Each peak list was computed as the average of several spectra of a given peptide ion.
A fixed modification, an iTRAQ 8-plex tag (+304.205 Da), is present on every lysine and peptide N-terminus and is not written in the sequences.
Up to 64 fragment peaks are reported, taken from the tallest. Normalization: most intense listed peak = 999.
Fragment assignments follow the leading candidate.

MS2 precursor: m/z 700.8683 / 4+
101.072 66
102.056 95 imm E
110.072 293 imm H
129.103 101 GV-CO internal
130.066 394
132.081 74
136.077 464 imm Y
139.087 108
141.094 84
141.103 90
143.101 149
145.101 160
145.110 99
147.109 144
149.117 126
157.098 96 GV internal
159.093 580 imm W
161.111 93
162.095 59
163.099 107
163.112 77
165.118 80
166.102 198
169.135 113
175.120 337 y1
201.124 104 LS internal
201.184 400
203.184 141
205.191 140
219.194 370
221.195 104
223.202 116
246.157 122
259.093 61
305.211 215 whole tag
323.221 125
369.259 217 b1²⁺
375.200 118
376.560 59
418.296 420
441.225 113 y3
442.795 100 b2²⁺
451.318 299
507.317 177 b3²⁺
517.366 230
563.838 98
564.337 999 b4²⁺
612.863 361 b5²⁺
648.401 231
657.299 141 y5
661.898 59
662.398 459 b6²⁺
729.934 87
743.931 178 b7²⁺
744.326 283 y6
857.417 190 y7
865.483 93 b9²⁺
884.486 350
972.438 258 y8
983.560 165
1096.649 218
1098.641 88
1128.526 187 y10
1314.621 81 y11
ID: KFENPVYWGVDLSSEHER
Estimated confidence: 99%
PTMs: only the fixed ones
Formula: C113[13C]14H190N32[15N]2O37
Monoisotopic mass: 2799.4442 Da
Bond coverage: 15 of 17
Protein match: Asparagine--tRNA ligase (asnS, P0A8M0)
Residues: 326-343
Stretches of unproven order: S14-E15, H16-E17

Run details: The sample was obtained from Escherichia coli. Ion dissociation was performed by HCD.